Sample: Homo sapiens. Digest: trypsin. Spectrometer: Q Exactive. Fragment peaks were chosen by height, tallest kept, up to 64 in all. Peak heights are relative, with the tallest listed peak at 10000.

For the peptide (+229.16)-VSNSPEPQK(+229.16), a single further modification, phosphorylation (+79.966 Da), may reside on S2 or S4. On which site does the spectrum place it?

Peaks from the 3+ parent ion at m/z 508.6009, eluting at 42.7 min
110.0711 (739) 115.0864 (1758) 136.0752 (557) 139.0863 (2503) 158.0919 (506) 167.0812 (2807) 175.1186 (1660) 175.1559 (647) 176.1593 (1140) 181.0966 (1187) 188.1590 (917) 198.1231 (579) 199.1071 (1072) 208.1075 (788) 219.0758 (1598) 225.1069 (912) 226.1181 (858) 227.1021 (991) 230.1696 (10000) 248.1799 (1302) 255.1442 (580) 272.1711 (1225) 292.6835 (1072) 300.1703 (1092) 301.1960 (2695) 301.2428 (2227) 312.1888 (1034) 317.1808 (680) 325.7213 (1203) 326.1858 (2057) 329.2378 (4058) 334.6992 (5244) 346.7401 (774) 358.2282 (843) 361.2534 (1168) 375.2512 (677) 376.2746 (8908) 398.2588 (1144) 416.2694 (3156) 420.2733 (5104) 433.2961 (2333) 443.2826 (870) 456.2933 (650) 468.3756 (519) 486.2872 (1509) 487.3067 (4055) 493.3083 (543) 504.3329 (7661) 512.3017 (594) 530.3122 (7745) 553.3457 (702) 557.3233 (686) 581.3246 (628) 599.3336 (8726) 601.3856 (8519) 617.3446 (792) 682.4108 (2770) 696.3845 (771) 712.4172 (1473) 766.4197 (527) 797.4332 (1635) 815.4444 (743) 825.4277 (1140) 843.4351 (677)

Modification site S4, peptide (+229.16)-VSNS(+79.97)PEPQK(+229.16). b2 at 416.2694 and b3 at 530.3122 can be explained by S4 but not by S2.

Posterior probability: 99%
Peak identities: tag ion (230.1696); y1 (376.2746); b4-98 (599.3336); y3 (601.3856); b3 (530.3122); y2 (504.3329); b1 (329.2378); y2-17 (487.3067); b2 (416.2694); y3(2+) (301.1960); a1 (301.2428); y4-18 (712.4172); b2-18 (398.2588); b6-98 (825.4277); int PE-28 (199.1071); y3-17(2+) (292.6835); int PE (227.1021); int PQ (226.1181); b5-98 (696.3845); b3-18 (512.3017); int PQ-28 (198.1231)